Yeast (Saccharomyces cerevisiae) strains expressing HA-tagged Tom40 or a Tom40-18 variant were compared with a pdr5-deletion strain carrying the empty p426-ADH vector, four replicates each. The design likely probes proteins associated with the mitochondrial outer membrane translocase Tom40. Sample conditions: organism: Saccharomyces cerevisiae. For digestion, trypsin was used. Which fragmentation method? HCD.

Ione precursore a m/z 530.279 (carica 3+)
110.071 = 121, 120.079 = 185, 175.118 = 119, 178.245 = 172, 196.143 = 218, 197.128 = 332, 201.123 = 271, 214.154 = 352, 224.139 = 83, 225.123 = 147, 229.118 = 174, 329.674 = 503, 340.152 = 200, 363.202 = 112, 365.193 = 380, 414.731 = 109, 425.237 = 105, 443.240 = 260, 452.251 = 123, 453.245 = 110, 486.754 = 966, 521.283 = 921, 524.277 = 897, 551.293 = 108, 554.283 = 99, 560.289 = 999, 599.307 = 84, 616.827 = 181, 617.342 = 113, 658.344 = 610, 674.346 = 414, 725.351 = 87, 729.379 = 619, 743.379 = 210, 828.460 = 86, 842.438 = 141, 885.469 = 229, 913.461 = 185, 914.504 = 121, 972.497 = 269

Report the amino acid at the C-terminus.
Residue: arginine (R).

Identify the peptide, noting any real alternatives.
{"QLDLFSGVAHGFAAR": "99%"}

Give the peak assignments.
560.289: y11²⁺; 486.754: y10²⁺; 521.283: y5; 524.277: p-H2O³⁺; 729.379: y7; 658.344: y6; 329.674: y6²⁺; 674.346: y13²⁺; 365.193: y7²⁺; 214.154: a2; 201.123: internal-LD-CO; 972.497: y10; 443.240: y9²⁺; 885.469: y9; 743.379: b7-H2O; 340.152: b3-NH3; 120.079: Imm-F; 616.827: y12²⁺; 229.118: internal-LD; 225.123: b2-NH3; 842.438: b8-H2O; 452.251: b4-H2O; 110.071: Imm-H; 175.118: y1; 414.731: y8²⁺; 554.283: b11-H2O²⁺; 828.460: y8; 224.139: b2-H2O